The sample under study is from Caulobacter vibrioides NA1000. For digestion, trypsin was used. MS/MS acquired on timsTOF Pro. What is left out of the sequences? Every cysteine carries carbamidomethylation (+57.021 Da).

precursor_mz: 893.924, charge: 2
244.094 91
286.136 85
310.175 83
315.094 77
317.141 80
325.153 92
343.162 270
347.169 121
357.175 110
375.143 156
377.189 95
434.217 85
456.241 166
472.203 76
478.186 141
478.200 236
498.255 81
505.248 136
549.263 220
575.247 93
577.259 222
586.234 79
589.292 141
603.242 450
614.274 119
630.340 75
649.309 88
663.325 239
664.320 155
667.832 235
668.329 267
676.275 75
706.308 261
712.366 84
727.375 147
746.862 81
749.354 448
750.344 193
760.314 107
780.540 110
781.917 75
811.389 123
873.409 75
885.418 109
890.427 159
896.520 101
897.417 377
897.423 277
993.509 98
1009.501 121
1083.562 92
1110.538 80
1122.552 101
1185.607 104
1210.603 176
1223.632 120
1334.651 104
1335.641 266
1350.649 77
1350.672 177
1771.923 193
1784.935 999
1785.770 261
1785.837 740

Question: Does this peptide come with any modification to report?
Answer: The answer is no.

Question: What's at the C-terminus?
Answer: R, arginine.

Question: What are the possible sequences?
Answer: YDAQVEALFSGTAGAMR (high)

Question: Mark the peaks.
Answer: 357.18 -> int. QVE; 434.22 -> y4; 478.20 -> b4; 505.25 -> y5; 549.26 -> a5; 577.26 -> b5; 663.33 -> y7; 706.31 -> b6; 750.34 -> y8; 760.31 -> b7-17; 873.41 -> b8-17; 885.42 -> precursor-17(2+); 890.43 -> b8; 897.42 -> y9; 1210.60 -> y12; 1335.64 -> b13-18
Apparently also in the isolation window: MDGALDPSEAIVEIGDR (2+), giving 347.17 -> y3; 589.29 -> y5; 603.24 -> b6; 1185.61 -> y11